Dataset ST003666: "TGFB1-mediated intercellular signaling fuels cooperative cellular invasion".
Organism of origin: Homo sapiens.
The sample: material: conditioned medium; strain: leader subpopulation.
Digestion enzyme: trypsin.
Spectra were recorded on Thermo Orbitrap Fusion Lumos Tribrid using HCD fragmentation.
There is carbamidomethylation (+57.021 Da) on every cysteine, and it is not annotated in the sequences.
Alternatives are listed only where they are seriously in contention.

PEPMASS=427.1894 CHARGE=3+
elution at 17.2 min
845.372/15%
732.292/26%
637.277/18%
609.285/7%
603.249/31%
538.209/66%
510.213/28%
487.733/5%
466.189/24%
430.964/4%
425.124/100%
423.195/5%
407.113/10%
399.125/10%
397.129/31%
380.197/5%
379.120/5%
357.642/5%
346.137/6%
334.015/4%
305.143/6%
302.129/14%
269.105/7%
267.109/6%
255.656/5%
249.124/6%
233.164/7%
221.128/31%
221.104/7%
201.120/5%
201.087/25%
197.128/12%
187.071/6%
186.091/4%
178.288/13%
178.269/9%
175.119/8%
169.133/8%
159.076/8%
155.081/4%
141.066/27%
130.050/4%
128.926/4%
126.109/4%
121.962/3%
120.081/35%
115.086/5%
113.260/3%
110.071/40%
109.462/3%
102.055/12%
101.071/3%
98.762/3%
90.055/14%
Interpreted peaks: y1 = 175.12 | y3 = 466.19 | y4 = 603.25 | y4++ = 302.13 | y5 = 732.29 | y6 = 845.37 | y6++ = 423.20 | b2 = 187.07 | y5-H2O++ = 357.64 | a2 = 159.08 | Imm-E = 102.06 | Imm-H = 110.07 | Imm-F = 120.08
Candidates: {"ADTFLEHMCR": 0.99}
PTMs: only the fixed ones | Chemical formula: C53H82N16O17S2 | Monoisotopic mass: 1278.5485 Da | Mass error: -1.7 ppm | Intensity explained: 30% | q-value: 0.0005 | Protein match: Pyruvate kinase PKM (PKM, P14618) | Location: 23-32 | Species: Homo sapiens | Precursor neutral mass: 1278.546 Da | Termini: one end was not made by the enzyme | Residues the ladder does not order: A1-D2, T3-F4, M8-C9